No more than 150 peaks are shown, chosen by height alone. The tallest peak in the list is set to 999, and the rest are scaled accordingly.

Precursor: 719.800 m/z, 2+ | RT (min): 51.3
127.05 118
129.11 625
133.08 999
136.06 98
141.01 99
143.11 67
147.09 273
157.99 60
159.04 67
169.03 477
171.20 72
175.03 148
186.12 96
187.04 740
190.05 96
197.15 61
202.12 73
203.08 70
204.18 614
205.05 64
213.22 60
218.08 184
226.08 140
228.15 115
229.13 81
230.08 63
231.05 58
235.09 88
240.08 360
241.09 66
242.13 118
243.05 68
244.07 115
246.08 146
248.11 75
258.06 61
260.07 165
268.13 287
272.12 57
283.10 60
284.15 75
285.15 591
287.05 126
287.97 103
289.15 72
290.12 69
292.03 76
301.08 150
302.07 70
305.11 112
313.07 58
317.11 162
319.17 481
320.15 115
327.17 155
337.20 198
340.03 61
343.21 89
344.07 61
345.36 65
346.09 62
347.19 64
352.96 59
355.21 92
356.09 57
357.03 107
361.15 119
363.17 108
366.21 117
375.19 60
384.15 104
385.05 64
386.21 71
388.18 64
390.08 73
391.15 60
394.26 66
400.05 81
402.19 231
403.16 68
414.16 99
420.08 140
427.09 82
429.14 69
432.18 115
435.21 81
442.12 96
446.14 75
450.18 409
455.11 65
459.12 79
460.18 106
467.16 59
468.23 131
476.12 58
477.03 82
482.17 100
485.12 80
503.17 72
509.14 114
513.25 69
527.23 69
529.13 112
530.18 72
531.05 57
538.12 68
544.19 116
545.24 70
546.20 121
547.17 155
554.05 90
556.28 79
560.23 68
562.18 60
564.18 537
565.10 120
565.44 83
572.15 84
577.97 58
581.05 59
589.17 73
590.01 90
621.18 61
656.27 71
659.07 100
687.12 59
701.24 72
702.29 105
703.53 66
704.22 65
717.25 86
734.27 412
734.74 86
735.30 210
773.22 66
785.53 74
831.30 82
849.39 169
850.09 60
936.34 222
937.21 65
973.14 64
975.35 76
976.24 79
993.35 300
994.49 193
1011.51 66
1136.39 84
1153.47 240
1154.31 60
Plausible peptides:
- EGVC[Carbamidomethyl]GSDGLNMN[Deamidated]GK 99%
Chemical formula: C55H91N17O24S2
Calculated mass: 1437.5864 Da
Peak assignments:
b2+: 187.04
y1-H2O+: 129.11
y2+: 204.18
y5+: 564.18
y3+: 319.17
b2-H2O+: 169.03
y7+: 734.27
y4+: 450.18
y10+: 993.35
b3-H2O+: 268.13
y1+: 147.09
y11+: 1153.47
y9+: 936.34
y10+ isotope: 994.49
y8+: 849.39
y5-NH3+: 547.17
y3-H2O+: 301.08
y5-H2O+: 546.20
y5+ isotope: 565.10
y4-H2O+: 432.18
y2-H2O+: 186.12
b6-H2O+: 572.15
y11-NH3+: 1136.39
y8-H2O+: 831.30
b5-H2O+: 485.12
y10-H2O+: 975.35
b4+: 446.14
b5+: 503.17
a2+: 159.04
y9+ isotope: 937.21
a3+: 258.06
y11+ isotope: 1154.31
a6+: 562.18
b7-H2O+: 687.12

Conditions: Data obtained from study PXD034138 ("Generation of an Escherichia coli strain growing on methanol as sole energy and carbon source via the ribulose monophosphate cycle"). The analysed material came from Escherichia coli. Protein cleavage by trypsin. The data come from Orbitrap Fusion Lumos. Fragment masses are of low resolution, good to about 0.5 m/z.